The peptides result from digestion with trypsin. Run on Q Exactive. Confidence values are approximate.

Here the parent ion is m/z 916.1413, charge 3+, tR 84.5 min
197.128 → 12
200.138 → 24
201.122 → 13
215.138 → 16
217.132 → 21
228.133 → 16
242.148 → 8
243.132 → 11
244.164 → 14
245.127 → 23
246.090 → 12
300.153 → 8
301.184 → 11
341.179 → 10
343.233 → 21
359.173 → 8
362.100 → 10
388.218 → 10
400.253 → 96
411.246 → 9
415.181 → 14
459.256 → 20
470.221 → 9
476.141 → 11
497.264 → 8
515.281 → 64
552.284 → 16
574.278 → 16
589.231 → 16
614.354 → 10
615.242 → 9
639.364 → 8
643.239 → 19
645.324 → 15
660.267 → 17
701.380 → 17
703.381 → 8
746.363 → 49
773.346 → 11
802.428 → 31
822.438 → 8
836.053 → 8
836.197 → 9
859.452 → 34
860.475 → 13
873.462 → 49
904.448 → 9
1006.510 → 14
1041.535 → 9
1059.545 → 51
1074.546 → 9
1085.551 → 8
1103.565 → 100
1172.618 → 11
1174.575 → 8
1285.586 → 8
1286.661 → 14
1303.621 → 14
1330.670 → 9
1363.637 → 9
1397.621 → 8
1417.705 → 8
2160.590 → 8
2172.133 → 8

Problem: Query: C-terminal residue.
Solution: Lysine (K)

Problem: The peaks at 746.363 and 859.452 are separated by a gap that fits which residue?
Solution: Peak-to-peak difference 113.089; matches leucine or isoleucine (L/I), residue mass 113.084.

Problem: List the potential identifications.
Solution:
1. AKIELSSSQETEINLPFITADASGPK 99%

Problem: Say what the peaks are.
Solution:
200.14 b2
244.16 y2
301.18 y3
388.22 y4
459.26 y5
552.28 y11++
574.28 y6
645.32 y7
746.36 y8
822.44 b15++
859.45 y9
1006.51 y10
1085.55 y11-H2O
1103.57 y11
1174.58 b11
1303.62 b12
1330.67 y13

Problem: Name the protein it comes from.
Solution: Chaperone protein DnaK (dnaK, A0A0K2GDF1), residues 264 to 289.

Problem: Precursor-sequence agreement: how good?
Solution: Error in ppm: -1.9 (calculated m/z 916.1430).

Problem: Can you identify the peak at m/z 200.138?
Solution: The ion at m/z 200.138 is b2, corresponding to the first 2 residues (AK), charge 1+.

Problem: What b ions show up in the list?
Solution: b2, b11, b12 and b15.